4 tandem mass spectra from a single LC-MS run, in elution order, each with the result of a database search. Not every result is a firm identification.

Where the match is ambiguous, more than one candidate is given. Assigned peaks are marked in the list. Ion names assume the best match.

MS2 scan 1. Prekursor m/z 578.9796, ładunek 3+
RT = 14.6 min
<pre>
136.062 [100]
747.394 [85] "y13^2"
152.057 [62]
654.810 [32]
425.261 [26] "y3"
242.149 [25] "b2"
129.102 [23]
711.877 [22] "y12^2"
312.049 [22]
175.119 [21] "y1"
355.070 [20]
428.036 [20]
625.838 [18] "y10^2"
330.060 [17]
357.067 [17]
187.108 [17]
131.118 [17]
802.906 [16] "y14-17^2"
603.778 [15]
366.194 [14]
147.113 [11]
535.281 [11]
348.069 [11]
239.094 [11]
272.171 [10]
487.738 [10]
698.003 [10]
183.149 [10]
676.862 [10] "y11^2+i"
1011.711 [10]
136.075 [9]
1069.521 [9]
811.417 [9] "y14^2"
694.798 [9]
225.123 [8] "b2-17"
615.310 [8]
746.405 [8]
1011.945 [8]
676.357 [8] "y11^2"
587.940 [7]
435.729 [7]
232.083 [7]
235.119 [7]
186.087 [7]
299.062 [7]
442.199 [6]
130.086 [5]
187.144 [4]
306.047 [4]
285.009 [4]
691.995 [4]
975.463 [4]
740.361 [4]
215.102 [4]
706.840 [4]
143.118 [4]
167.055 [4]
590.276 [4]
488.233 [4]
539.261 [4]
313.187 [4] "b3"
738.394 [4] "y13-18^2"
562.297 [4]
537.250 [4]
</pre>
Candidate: LQAATPVTREQDHLR
Confidence: 99%
Other contenders: none found
Mods: none
Backbone bonds with an ion: 7 of 14
Neutral mass: 1733.917 Da
Order taken from the database: P6-D12, H13-L14

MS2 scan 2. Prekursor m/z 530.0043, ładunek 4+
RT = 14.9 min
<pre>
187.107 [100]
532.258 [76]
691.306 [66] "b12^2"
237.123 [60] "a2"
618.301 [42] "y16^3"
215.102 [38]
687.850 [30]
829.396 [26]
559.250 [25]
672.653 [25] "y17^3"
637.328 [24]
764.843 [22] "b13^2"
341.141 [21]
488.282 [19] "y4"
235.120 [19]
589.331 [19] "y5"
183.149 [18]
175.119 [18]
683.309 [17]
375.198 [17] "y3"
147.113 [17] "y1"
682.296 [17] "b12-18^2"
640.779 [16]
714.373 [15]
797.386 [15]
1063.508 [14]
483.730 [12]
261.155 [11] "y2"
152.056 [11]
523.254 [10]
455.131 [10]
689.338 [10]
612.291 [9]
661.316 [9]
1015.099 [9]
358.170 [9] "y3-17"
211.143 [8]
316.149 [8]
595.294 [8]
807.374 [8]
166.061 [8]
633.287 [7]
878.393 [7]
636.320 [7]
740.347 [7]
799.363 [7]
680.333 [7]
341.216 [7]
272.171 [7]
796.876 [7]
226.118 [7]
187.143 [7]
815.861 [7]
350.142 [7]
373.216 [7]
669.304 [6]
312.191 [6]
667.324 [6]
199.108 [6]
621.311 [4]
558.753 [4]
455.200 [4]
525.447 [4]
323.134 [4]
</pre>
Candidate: TYTRGDSNRTNDFTINNK
Confidence: 90%
Other contenders: none found
Mods: none
Backbone bonds with an ion: 8 of 17
Neutral mass: 2115.988 Da
Order taken from the database: T3-D12

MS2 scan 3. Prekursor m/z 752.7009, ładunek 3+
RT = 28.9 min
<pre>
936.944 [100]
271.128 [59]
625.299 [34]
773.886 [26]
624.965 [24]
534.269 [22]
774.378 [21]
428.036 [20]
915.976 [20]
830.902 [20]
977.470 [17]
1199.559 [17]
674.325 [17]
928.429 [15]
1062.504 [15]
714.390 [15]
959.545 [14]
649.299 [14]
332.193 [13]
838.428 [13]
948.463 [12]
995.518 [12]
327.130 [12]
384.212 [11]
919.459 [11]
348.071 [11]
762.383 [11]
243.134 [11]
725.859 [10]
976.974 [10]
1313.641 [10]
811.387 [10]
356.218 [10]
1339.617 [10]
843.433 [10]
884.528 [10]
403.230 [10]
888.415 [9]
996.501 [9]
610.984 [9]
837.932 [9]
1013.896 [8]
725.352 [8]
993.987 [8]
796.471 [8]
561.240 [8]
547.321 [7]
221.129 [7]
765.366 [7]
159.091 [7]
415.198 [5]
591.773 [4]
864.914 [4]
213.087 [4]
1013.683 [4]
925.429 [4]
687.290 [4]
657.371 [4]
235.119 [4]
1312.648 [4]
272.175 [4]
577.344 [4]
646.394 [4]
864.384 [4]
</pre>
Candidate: not identified
Neutral mass: 2255.081 Da

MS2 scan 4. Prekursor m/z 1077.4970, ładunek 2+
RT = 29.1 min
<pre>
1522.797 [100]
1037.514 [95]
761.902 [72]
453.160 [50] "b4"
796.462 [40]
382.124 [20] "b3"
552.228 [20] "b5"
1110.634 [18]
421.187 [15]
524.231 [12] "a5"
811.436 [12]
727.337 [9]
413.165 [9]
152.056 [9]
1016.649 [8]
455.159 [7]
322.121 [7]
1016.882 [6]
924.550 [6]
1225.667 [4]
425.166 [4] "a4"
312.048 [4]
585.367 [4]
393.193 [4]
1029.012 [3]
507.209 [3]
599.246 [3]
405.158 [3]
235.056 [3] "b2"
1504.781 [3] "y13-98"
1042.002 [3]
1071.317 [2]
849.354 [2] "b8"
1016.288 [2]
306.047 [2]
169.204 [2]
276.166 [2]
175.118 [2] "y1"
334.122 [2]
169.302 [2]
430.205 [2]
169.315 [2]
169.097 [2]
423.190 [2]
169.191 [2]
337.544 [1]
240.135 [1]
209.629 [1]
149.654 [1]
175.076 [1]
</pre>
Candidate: MCFAVPAEDWKPNPVLT[Phospho]R
Confidence: 65%
Other contenders: none found
Neutral mass: 2152.979 Da

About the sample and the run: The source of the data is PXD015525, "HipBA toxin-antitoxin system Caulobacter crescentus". Sample from Caulobacter vibrioides NA1000. Cells lysed by pressure disruption, TCA/acetone protein precipitation, Lys-C/trypsin digestion, SCX fractionation, Fe-IMAC phosphopeptide enrichment; nano-LC C18 reversed phase, Q Exactive data-dependent MS/MS, positive mode. The sample: strain: NA1000; material: cells; genotype: wild type; time: exponential phase; medium: PYE; extract: SCX fraction, IMAC phosphopeptide enrichment. The protein sample was treated with trypsin for digestion. The peptide ions were fragmented by HCD; the mass spectrometer was Q Exactive.